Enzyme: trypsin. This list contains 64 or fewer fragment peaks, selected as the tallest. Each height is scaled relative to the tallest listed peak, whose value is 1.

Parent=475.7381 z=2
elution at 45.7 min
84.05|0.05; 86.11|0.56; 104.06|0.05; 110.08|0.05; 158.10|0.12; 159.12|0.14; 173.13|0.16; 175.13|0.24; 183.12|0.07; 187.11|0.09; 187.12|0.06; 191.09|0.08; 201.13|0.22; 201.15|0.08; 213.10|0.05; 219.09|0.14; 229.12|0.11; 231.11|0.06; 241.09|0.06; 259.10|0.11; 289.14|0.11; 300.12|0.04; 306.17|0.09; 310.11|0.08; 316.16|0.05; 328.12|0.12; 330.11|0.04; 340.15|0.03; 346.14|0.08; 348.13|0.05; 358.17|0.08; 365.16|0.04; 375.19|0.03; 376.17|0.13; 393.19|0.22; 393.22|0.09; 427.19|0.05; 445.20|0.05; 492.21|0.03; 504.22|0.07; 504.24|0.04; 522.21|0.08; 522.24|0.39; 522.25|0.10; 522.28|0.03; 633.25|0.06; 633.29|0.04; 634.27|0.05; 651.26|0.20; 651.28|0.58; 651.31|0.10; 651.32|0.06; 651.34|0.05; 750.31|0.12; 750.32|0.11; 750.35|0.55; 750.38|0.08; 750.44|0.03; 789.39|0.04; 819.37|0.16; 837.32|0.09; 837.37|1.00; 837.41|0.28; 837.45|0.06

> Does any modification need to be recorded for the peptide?
No, there is none to report.

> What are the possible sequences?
{"ISVEESMR": 0.99}

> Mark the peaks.
289.14 is y2-17, 375.19 is y3-18, 376.17 is y3-17, 393.19 is y3, 504.22 is y4-18, 522.24 is y4, 651.28 is y5, 750.35 is y6, 819.37 is y7-18, 837.37 is y7